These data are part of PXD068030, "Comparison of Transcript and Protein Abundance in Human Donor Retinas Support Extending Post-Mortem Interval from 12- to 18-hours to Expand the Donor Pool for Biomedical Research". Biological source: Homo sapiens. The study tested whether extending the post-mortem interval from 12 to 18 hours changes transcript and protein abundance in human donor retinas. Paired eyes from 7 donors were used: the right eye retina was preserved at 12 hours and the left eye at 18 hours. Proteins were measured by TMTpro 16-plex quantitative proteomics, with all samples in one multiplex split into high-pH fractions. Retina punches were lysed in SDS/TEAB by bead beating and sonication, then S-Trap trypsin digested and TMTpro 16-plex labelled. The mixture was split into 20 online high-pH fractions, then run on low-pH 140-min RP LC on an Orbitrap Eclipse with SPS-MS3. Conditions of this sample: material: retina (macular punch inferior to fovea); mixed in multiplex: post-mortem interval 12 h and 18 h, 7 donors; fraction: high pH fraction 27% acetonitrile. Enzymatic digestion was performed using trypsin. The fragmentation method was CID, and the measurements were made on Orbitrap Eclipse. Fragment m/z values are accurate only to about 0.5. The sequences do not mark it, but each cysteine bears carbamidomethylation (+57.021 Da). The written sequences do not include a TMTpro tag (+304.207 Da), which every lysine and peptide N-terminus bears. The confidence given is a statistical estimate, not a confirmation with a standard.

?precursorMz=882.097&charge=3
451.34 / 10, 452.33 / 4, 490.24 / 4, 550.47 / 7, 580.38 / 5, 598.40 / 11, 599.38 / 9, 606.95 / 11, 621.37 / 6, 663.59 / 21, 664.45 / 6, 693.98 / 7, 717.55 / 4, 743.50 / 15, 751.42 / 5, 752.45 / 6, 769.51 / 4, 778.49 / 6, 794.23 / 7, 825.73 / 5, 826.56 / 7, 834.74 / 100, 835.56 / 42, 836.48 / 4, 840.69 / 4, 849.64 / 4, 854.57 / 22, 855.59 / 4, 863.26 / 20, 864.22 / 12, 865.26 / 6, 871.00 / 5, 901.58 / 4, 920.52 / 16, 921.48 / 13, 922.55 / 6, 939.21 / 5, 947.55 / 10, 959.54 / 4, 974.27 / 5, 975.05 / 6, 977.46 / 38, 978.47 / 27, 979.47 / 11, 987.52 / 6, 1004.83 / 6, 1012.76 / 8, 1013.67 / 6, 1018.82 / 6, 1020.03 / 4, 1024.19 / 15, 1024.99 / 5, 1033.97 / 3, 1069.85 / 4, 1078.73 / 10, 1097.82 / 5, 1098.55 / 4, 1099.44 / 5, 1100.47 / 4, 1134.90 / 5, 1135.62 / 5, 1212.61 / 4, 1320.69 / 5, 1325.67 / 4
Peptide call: GCFSDLDLIDNLGPAMMLSDR (probable)
PTMs: only the fixed ones
Molecular formula: C106[13C]7H183N27[15N]2O37S3
Bond coverage: 8 of 20
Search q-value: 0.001
Protein: Nuclear pore complex protein Nup85 (NUP85, Q9BW27)
Residues: 514-534
Protein's organism: Homo sapiens
Observed mass: 2643.269 Da
Interpreted peaks:
b12(2+): 834.74
y9: 977.46
y9 iso1: 978.47
b9(2+): 663.59
b13(2+): 863.26
y8: 920.52
b8(2+): 606.95
y5: 621.37
y6: 752.45
b7: 1099.44
y9-H2O: 959.54
b8: 1212.61
b7 iso1: 1100.47
y4: 490.24
b9: 1325.67